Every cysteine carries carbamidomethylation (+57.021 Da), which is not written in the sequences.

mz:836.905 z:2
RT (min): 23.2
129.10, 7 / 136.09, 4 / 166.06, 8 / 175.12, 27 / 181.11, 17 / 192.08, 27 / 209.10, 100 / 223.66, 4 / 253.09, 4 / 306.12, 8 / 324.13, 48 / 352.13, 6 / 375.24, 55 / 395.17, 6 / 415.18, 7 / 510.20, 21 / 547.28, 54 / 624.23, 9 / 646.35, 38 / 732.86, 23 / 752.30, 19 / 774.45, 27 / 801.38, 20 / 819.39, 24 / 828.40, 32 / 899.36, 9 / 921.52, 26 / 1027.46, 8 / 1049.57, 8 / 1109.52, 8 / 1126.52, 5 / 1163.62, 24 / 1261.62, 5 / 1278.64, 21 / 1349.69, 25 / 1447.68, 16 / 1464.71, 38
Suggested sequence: AHDADNQFKVGDTVR [0.99]
Mods: none | Elemental formula: C70H109N23O25 | Calculated mass: 1671.7965 Da | Explained intensity: 88% | Protein match: Small ribosomal subunit protein uS17 (rpsQ, A1B036) | Species: Paracoccus denitrificans | Order not shown by the fragments: G11-D12, T13-V14
Marked peaks:
175.12 y1
181.11 a2
209.10 b2
253.09 HD internal
306.12 b3-H2O
324.13 b3
375.24 y3
395.17 b4
510.20 b5
547.28 y5
624.23 b6
646.35 y6
732.86 y13(2+)
752.30 b7
774.45 y7
801.38 y14(2+)
828.40 parent-NH3(2+)
899.36 b8
921.52 y8
1027.46 b9
1049.57 y9
1126.52 b10
1163.62 y10
1261.62 y11-NH3
1278.64 y11
1349.69 y12
1447.68 y13-NH3
1464.71 y13

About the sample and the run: Sampled organism(s): Paracoccus denitrificans PD1222. Conditions of this sample: strain: PD1222; material: cells; time: mid-exponential phase; extract: SDS lysate, tryptic peptides (SP3). Peptides were produced with trypsin as the protease. The mass spectrometer was Q Exactive.